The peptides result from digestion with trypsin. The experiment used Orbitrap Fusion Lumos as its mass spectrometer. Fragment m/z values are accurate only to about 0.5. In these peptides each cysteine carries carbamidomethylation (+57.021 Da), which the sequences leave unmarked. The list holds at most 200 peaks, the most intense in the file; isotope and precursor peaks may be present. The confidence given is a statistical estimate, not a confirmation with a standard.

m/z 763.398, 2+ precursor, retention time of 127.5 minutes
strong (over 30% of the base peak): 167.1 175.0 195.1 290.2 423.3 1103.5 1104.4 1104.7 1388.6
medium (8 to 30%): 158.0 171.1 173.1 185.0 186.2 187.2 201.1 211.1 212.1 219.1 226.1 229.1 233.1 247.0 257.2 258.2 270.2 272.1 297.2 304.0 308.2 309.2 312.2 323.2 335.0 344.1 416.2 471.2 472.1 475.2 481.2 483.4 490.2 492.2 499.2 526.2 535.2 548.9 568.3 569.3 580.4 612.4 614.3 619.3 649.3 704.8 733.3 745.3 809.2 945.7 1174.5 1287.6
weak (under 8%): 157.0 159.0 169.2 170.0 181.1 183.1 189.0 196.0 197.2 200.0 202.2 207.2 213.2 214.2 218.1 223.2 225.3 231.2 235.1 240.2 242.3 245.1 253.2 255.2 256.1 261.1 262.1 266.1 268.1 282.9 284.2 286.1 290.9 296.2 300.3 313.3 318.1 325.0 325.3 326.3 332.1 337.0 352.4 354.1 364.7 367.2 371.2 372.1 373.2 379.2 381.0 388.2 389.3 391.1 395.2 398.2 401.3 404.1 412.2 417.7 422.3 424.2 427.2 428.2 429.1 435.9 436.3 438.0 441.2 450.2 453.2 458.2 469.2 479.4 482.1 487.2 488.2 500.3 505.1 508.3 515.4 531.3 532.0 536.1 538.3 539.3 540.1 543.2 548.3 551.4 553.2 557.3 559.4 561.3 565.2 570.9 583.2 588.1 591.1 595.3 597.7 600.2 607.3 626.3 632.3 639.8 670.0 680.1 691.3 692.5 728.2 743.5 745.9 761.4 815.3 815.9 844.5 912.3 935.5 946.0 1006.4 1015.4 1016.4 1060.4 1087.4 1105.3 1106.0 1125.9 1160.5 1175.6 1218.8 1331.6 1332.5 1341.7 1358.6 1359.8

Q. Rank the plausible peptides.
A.
- HGLDPAQMALAFVR (prob. 99%)

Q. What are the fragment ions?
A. 158.0 [y1-NH3+], 167.1 [a2+], 175.0 [y1+], 195.1 [b2+], 257.2 [y2-NH3+], 290.2 [b3-H2O+], 308.2 [b3+], 423.3 [b4+], 424.2 [b4+ 13C], 475.2 [y4-NH3+], 492.2 [y4+], 591.1 [b6+], 935.5 [y8+], 1103.5 [y10+], 1104.4 [y10+ 13C], 1331.6 [y12+], 1332.5 [y12+ 13C], 1388.6 [y13+]

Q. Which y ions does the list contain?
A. y1, y4, y8, y10, y12 and y13.

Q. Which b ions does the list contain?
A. b2, b3, b4 and b6.

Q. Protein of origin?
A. Protein tas (tas, P0A9T4), residues 284 to 297.

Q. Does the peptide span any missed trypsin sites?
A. No missed sites.